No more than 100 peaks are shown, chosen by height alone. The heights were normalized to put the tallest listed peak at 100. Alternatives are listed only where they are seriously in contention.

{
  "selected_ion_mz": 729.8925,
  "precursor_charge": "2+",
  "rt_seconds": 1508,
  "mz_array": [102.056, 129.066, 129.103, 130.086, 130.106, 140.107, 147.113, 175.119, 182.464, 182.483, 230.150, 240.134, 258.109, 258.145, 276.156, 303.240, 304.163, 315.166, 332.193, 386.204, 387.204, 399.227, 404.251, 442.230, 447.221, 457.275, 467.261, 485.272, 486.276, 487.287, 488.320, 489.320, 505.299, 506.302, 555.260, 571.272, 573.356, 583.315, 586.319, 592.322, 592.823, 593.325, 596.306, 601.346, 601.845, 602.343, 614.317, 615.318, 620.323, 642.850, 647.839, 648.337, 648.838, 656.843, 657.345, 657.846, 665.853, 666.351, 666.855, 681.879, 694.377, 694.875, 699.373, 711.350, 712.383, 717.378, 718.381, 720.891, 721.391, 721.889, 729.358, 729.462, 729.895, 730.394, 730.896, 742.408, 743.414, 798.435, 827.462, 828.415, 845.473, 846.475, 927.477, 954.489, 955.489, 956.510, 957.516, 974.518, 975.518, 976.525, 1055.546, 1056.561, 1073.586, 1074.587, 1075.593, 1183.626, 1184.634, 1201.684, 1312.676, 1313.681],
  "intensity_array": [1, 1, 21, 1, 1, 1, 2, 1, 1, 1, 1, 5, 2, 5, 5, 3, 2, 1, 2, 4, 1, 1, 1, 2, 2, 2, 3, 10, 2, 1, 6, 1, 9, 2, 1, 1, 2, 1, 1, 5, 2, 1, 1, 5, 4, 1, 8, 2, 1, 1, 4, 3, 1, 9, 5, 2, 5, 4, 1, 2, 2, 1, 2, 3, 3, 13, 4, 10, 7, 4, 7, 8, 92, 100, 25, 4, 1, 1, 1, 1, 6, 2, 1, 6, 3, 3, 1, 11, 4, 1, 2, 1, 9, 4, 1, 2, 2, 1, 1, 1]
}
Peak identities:
147.11	y1 +K
276.16	y2 +E
404.25	y3 +K
505.30	y4 +T
620.32	y5 +D
717.38	y6 +P
845.47	y7 +K
974.52	y8 +E
1073.59	y9 +V
1201.68	y10 +K
601.35	y10++
694.38	y12++ +GE
129.07	b2 +AG
258.11	b3 +E
386.20	b4 +K
485.27	b5 +V
614.32	b6 +E
742.41	b7 +K
954.49	b9 +PD
1055.55	b10 +T
1183.63	b11 +K
592.32	b11++
1312.68	b12 +E
656.84	b12++
129.10	y1-H2O
130.09	y1-NH3
258.15	y2-H2O
487.29	y4-H2O
699.37	y6-H2O
827.46	y7-H2O
956.51	y8-H2O
467.26	b5-H2O
596.31	b6-H2O
583.32	b11-H2O++
647.84	b12-H2O++
457.28	a5
586.32	a6
720.89	prec-H2O++
729.90	prec++
230.15	int TK
315.17	int GEK
442.23	int KPDT
571.27	int PDTKE
102.06	imm(E)
130.11	y1-H2O isotope
387.20	b4 isotope
486.28	b5 isotope
506.30	y4 isotope
592.82	b11++ isotope
593.33	b11++ 2nd isotope
601.85	y10++ isotope
602.34	y10++ 2nd isotope
615.32	b6 isotope
648.34	b12-H2O++ isotope
648.84	b12-H2O++ 2nd isotope
657.35	b12++ isotope
657.85	b12++ 2nd isotope
694.88	y12++ isotope
718.38	y6 isotope
721.39	prec-H2O++ isotope
721.89	prec-H2O++ 2nd isotope
730.39	prec++ isotope
730.90	prec++ 2nd isotope
743.41	b7 isotope
846.48	y7 isotope
955.49	b9 isotope
957.52	y8-H2O isotope
975.52	y8 isotope
976.53	y8 2nd isotope
1074.59	y9 isotope
1075.59	y9 2nd isotope
1184.63	b11 isotope
1313.68	b12 isotope
Suggested sequence: AGEKVEKPDTKEK (very strong)
Elemental formula: C62H107N17O23
Monoisotopic mass: 1457.7726 Da
Precursor error: -1.5 ppm
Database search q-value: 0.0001
Taxon: Homo sapiens
Observed mass: 1457.770 Da
Order taken from the database: none

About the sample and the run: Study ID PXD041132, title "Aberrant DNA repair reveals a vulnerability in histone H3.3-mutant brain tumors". The sample is from Homo sapiens. Recorded for this sample: strain: U2OS; material: cells (histone gel bands from total extract). The protease here was trypsin. The measurements used Q Exactive HF as the mass spectrometer and HCD for fragmentation.